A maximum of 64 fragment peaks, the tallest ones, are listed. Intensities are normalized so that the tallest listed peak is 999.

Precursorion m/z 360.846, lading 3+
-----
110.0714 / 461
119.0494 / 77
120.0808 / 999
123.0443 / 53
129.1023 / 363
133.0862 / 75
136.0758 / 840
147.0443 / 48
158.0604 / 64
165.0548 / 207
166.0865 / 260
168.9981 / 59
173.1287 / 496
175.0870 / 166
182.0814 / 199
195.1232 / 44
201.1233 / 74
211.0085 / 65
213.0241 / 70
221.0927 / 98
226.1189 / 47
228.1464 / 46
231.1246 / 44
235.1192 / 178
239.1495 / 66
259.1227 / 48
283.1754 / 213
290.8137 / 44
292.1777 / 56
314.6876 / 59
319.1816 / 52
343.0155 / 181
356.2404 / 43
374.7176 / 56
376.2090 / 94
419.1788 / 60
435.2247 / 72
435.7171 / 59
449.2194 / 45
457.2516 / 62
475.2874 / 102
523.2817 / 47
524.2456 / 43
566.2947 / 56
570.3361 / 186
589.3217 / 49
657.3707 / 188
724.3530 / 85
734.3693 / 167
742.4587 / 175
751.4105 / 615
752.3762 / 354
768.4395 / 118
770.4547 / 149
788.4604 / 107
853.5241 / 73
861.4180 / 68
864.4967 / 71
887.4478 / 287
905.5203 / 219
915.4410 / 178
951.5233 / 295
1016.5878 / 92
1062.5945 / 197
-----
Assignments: Imm-F at 120.0808; Imm-Y at 136.0758; Imm-H at 110.0714; b7 at 752.3762; a8 at 887.4478; y1 at 166.0865; b8 at 915.4410; b7-H2O at 734.3693; b4-H2O at 475.2874; b6++ at 319.1816; b2 at 228.1464; b8-H2O++ at 449.2194; b3 at 356.2404
Rank 1: RAKHSGDYF [secure, 99%]
Modifications: none
Chemical formula: C48H69N15O14
Explained intensity: 38%
Bonds covered: 5 of 8
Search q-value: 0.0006
Precursor neutral mass: 1079.516 Da
Order not fixed by the main ion series: R1-A2, H4-G6

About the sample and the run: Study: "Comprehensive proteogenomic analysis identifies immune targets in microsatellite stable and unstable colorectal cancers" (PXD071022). Taxonomy: Homo sapiens. Conditions of this sample: material: primary tumor tissue (colon); clinical group: colorectal adenocarcinoma; extract: HLA class I peptides (W6/32 immunoprecipitation). Data were acquired on peptides that had not been treated with a protease. Data were collected on Orbitrap Ascend.